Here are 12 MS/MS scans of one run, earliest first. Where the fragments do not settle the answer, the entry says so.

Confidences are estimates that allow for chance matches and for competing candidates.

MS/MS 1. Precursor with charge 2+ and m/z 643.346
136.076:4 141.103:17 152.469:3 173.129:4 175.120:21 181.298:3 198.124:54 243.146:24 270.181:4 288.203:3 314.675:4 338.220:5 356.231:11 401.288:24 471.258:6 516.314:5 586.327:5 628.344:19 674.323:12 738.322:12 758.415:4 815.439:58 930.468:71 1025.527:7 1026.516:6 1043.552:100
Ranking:
1) [+57.0215]-GKLDGNQDLIR [probable, 85%]
PTMs: carbamidomethylation on the N-terminus; Chemical formula: C53H92N18O19; Matched intensity: 71%; Source protein: Isocitrate dehydrogenase [NADP], mitochondrial (Idh2, P54071); Taxon: Mus musculus
Interpreted peaks:
136.076 4 ?
141.103 17 ?
152.469 3 ?
173.129 4 ?
175.120 21 y1
181.298 3 ?
198.124 54 ?
243.146 24 b2
270.181 4 ?
288.203 3 y2
314.675 4 ?
338.220 5 b3-H2O
356.231 11 b3
401.288 24 y3
471.258 6 b4
516.314 5 y4
586.327 5 y10^2+
628.344 19 ?
674.323 12 ?
738.322 12 ?
758.415 4 y6
815.439 58 y7
930.468 71 y8
1025.527 7 ?
1026.516 6 y9-NH3
1043.552 100 y9

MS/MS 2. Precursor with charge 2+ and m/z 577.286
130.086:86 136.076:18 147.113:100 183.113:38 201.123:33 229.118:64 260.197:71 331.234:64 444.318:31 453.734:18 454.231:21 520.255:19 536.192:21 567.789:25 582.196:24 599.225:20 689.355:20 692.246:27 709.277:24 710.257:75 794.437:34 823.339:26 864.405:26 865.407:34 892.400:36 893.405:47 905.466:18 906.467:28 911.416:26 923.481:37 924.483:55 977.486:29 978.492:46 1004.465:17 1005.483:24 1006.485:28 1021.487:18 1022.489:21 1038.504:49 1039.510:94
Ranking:
1) LDEAEQLALK, carrying an aluminium ion in place of three protons (+23.958 Da) at an undetermined site [uncertain, 45%]
2) LDEAEQIALK + an aluminium ion in place of three protons (+23.958 Da) (site open) [uncertain, 45%]
I/L variants: identical fragment masses.
Interpreted peaks (best match):
130.086 86 y1-NH3
136.076 18 ?
147.113 100 y1
183.113 38 ?
201.123 33 a2
229.118 64 b2
260.197 71 y2
331.234 64 y3
444.318 31 y4
453.734 18 ?
454.231 21 y8-H2O^2+
520.255 19 ?
536.192 21 ?
567.789 25 ?
582.196 24 b5
599.225 20 ?
689.355 20 ?
692.246 27 b6-H2O
709.277 24 ?
710.257 75 b6
794.437 34 ?
823.339 26 b7
864.405 26 ?
865.407 34 ?
892.400 36 ?
893.405 47 ?
905.466 18 ?
906.467 28 ?
911.416 26 ?
923.481 37 ?
924.483 55 ?
977.486 29 ?
978.492 46 ?
1004.465 17 ?
1005.483 24 ?
1006.485 28 ?
1021.487 18 ?
1022.489 21 ?
1038.504 49 ?
1039.510 94 ?

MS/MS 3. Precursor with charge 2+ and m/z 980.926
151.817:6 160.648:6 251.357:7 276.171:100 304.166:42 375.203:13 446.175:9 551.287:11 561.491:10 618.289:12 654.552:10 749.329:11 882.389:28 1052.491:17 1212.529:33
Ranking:
1) [+57.0215]-VFAENMC[+57.0215]GLSEDATMTK [uncertain, 40%]
Interpreted peaks:
151.817 6 ?
160.648 6 ?
251.357 7 ?
276.171 100 a2
304.166 42 b2
375.203 13 b3
446.175 9 ?
551.287 11 y5
561.491 10 ?
618.289 12 b5
654.552 10 ?
749.329 11 b6
882.389 28 y8
1052.491 17 y10
1212.529 33 y11

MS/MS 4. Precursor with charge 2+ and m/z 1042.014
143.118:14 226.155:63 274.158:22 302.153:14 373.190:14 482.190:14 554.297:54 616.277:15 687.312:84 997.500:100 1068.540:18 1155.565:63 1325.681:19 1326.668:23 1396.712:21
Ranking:
1) [+57.0215]-IMAENAAGISAPSATSPFYK [uncertain, 40%]
Interpreted peaks:
143.118 14 a1
226.155 63 ?
274.158 22 a2
302.153 14 b2
373.190 14 b3
482.190 14 ?
554.297 54 y4
616.277 15 b5
687.312 84 b6
997.500 100 y9
1068.540 18 y10
1155.565 63 y11
1325.681 19 y13
1326.668 23 ?
1396.712 21 y14

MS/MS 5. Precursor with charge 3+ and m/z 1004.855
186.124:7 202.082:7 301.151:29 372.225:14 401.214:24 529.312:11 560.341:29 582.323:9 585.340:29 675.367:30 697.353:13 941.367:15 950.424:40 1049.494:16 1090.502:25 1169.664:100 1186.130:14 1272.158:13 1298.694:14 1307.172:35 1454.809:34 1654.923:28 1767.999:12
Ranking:
1) VSNVAGDNAC[+57.0215]SGILTVK[+27.9949]EPPSFLVKPER [uncertain, 40%]
Interpreted peaks:
186.124 7 ?
202.082 7 int(SN)
301.151 29 b3
372.225 14 ?
401.214 24 y3
529.312 11 y4
560.341 29 ?
582.323 9 ?
585.340 29 y10^2+
675.367 30 ?
697.353 13 ?
941.367 15 ?
950.424 40 ?
1049.494 16 ?
1090.502 25 ?
1169.664 100 y10
1186.130 14 ?
1272.158 13 ?
1298.694 14 y11
1307.172 35 y24^2+
1454.809 34 y12
1654.923 28 y14
1767.999 12 y15

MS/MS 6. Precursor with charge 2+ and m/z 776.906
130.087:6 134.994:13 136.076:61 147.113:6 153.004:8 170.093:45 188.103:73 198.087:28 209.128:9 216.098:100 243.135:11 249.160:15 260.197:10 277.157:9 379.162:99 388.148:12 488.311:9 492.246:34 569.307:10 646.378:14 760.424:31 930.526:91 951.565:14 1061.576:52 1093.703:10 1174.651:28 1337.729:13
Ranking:
1) [+57.0215]-SAYLMGLNSADLLK [favoured, 70%]
Interpreted peaks:
130.087 6 y1-NH3
134.994 13 ?
136.076 61 imm Y
147.113 6 y1
153.004 8 ?
170.093 45 ?
188.103 73 a2
198.087 28 b2-H2O
209.128 9 ?
216.098 100 b2
243.135 11 ?
249.160 15 int(YL-CO)
260.197 10 y2
277.157 9 int(YL)
379.162 99 b3
388.148 12 int(NSAD)
488.311 9 y4
492.246 34 b4
569.307 10 ?
646.378 14 y6
760.424 31 y7
930.526 91 y9
951.565 14 ?
1061.576 52 y10
1093.703 10 ?
1174.651 28 y11
1337.729 13 ?

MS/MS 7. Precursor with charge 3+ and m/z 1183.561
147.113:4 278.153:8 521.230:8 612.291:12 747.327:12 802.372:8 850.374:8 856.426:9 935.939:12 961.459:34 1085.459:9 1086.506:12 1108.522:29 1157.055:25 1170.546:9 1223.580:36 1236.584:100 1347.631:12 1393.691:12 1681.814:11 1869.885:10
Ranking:
1) [+57.0215]-FRC[+57.0215]PETLFQPSFIGMESAGIHETTYNSIMK [uncertain, 40%]
Interpreted peaks:
147.113 4 y1
278.153 8 y2
521.230 8 b3
612.291 12 y10^2+
747.327 12 b5
802.372 8 ?
850.374 8 ?
856.426 9 y7
935.939 12 ?
961.459 34 b7
1085.459 9 ?
1086.506 12 y9
1108.522 29 b8
1157.055 25 y21^2+
1170.546 9 ?
1223.580 36 y10
1236.584 100 b9
1347.631 12 ?
1393.691 12 y12
1681.814 11 ?
1869.885 10 ?

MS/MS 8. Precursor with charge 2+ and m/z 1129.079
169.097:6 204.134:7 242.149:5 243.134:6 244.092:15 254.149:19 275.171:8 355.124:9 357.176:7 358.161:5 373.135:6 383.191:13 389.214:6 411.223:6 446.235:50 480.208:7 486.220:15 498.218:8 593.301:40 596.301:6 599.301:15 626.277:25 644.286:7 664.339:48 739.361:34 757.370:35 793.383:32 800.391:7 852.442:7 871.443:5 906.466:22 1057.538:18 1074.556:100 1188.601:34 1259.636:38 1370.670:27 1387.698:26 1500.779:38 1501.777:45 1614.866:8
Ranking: unassigned

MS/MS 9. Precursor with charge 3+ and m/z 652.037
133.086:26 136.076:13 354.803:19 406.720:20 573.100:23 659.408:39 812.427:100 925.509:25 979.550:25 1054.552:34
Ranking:
1) [+27.9949]-RTVQGLEIELQSQLALK [outside chance, 20%]
2) RT[+27.9949]VQGLEIELQSQLALK [outside chance, 10%]
The site of the modification is ambiguous.
Interpreted peaks (best match):
133.086 26 ?
136.076 13 ?
354.803 19 ?
406.720 20 b7^2+
573.100 23 ?
659.408 39 y6
812.427 100 b7
925.509 25 b8
979.550 25 ?
1054.552 34 b9

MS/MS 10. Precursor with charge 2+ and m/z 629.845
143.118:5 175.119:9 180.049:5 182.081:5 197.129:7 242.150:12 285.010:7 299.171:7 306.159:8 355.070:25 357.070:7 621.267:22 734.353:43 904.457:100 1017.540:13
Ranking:
1) AGLLGLLE[+57.0215]EMR [outside chance, 35%]
2) AGLLGLLEE[+57.0215]MR [outside chance, 35%]
The site of the modification is ambiguous.
Interpreted peaks (best match):
143.118 5 ?
175.119 9 y1
180.049 5 ?
182.081 5 ?
197.129 7 ?
242.150 12 b3
285.010 7 ?
299.171 7 ?
306.159 8 y2
355.070 25 ?
357.070 7 ?
621.267 22 y4
734.353 43 y5
904.457 100 y7
1017.540 13 y8

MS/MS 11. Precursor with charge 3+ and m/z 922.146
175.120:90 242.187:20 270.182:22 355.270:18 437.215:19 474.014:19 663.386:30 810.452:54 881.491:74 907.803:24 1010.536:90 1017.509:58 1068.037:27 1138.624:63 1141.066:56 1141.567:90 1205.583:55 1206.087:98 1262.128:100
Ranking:
1) IKIEFTPEQIEEFKEAFLLFDR, carrying a sodium ion in place of a proton (+21.982 Da) at an undetermined site [uncertain, 40%]
Interpreted peaks:
175.120 90 y1
242.187 20 b2
270.182 22 ?
355.270 18 b3
437.215 19 y3
474.014 19 ?
663.386 30 y5
810.452 54 y6
881.491 74 y7
907.803 24 ?
1010.536 90 y8
1017.509 58 ?
1068.037 27 ?
1138.624 63 y9
1141.066 56 y18^2+
1141.567 90 y18^2+ isotope
1205.583 55 y19^2+
1206.087 98 y19^2+ isotope
1262.128 100 y20^2+

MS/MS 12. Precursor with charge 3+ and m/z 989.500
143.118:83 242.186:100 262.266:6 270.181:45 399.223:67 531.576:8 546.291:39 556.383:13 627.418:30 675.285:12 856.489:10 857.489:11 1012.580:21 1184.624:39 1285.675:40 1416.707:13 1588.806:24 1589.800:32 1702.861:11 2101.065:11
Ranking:
1) [+57.0215]-IVEFLQSFDEITAMTGDGVNDAPALKK [uncertain, 40%]
Interpreted peaks:
143.118 83 a1
242.186 100 a2
262.266 6 ?
270.181 45 b2
399.223 67 b3
531.576 8 ?
546.291 39 b4
556.383 13 y5
627.418 30 y6
675.285 12 ?
856.489 10 y8
857.489 11 ?
1012.580 21 y10
1184.624 39 y12
1285.675 40 y13
1416.707 13 y14
1588.806 24 y16
1589.800 32 y16 isotope
1702.861 11 ?
2101.065 11 ?

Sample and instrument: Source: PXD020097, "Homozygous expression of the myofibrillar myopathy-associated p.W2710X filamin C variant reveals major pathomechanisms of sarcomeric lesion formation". organism=Mus musculus. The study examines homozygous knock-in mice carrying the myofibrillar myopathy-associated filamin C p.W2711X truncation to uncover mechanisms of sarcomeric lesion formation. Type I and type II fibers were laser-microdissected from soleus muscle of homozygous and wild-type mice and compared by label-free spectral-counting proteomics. The proteins underwent trypsin digestion. Instrument | Q Exactive.